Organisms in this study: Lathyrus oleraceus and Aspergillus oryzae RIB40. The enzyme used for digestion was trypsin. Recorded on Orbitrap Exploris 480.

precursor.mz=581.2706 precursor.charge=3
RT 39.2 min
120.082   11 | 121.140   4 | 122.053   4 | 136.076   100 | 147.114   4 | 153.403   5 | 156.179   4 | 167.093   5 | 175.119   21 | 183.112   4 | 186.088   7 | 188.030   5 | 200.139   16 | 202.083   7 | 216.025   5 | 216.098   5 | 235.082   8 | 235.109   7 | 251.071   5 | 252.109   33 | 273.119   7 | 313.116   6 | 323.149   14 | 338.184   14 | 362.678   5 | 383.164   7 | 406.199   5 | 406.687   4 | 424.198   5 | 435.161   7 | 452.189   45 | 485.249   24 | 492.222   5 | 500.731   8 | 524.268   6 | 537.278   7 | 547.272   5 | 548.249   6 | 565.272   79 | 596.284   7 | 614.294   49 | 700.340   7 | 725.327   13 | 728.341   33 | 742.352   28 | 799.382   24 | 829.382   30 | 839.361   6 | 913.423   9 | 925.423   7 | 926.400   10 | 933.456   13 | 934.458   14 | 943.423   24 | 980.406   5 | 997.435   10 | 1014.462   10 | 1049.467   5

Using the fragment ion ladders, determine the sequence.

The precursor at m/z 581.2706, charge 3+, has a neutral mass of 1740.790 Da.

In the y series, reading runs from the C-terminus and begins at water plus a proton (19.018):
y1 175.119: +156.101 = R
y2 338.184: +163.065 = Y
y3 485.249: +147.065 = F
y4 614.294: +129.045 = E
y5 742.352: +128.058 = Q
y6 829.382: +87.030 = S
y7 943.423: +114.041 = N
y8 1014.462: +71.039 = A
Step from the last y ion to MH+: 727.34 = an unread stretch

Here is the b series, read from the N-terminus and starting from a proton (1.007):
b2 252.109: +251.102 = a gap, perhaps H + N
b3 323.149: +71.040 = A
b4 452.189: +129.040 = E
b5 565.272: +113.083 = L/I
b6 728.341: +163.069 = Y
b7 799.382: +71.041 = A
b8 913.423: +114.041 = N

So far the sequence reads [251.102 Da]AELYANSQEFYR, with masses in place of the unread parts. L = Leu or Ile.

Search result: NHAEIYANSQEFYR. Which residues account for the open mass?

251.102 = NH (calculated 251.102)
The peptide's calculated mass is 1740.786 Da.

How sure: 99%
Explained peaks: 120.082: immonium F | 136.076: immonium Y | 175.119: y1 | 186.088: internal-AN | 202.083: internal-NS | 216.098: internal-SQ | 235.082: b2-NH3 | 235.109: internal-YA | 252.109: b2 | 273.119: internal-ANS | 323.149: b3 | 338.184: y2 | 362.678: y5-H2O(2+) | 406.199: internal-EIY | 406.687: y6-NH3(2+) | 424.198: a4 | 435.161: b4-NH3 | 452.189: b4 | 485.249: y3 | 492.222: b9-NH3(2+) | 500.731: b9(2+) | 537.278: a5 | 547.272: b5-H2O | 548.249: b5-NH3 | 565.272: b5 | 596.284: y4-H2O | 614.294: y4 | 700.340: a6 | 725.327: y5-NH3 | 728.341: b6 | 742.352: y5 | 799.382: b7 | 829.382: y6 | 913.423: b8 | 925.423: y7-H2O | 926.400: y7-NH3 | 943.423: y7 | 997.435: y8-NH3 | 1014.462: y8